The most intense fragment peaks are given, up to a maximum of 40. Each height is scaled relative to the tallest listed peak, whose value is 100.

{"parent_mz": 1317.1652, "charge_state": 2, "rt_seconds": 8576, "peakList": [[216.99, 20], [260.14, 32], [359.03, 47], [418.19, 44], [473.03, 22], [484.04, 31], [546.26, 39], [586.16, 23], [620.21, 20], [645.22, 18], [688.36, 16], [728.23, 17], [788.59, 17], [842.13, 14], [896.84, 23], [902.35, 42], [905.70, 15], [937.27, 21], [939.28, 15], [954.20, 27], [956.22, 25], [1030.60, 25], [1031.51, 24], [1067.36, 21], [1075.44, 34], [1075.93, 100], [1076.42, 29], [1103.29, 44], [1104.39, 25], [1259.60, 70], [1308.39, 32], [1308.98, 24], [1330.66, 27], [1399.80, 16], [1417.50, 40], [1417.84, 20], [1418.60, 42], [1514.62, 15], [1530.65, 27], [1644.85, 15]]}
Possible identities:
* (-17.03)-QLSGDPFNNFISANDKGSLVQGTIK | 0.99
Modifications: cyclisation to pyroglutamate on the N-terminus
Monoisotopic mass: 2632.3133 Da
Mass error: +1.0 ppm
From protein: 30S ribosomal protein S1 (rpsA, Q0KDH6)
Stretches of unproven order: Q1-D5, P6-F7, N14-D15, G17-L19, G22-T23, I24-K25
Marked peaks: y2 = 260.14; y4 = 418.19; b5 = 484.04; y5 = 546.26; y6 = 645.22; b7 = 728.23; b8 = 842.13; y17²⁺ = 896.84; y9 = 902.35; b9-NH3 = 939.28; b9 = 956.22; y10 = 1030.60; y20²⁺ = 1075.93; b10 = 1103.29; b10 M+1 = 1104.39; y12 = 1259.60; precursor-H2O²⁺ = 1308.39; precursor-NH3²⁺ = 1308.98; y13 = 1330.66; y14 = 1417.50; y15 = 1530.65

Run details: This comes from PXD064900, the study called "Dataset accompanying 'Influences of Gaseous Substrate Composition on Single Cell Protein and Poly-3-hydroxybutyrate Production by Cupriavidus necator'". Taxonomy: Cupriavidus necator H16. Sample conditions: strain: H16 (ATCC 17699); material: cell pellet; medium: defined minimal medium DSM 55 modified. The sample was digested using trypsin. The data come from Orbitrap Fusion Lumos. Low-resolution MS/MS; allow 0.5 m/z on fragment masses.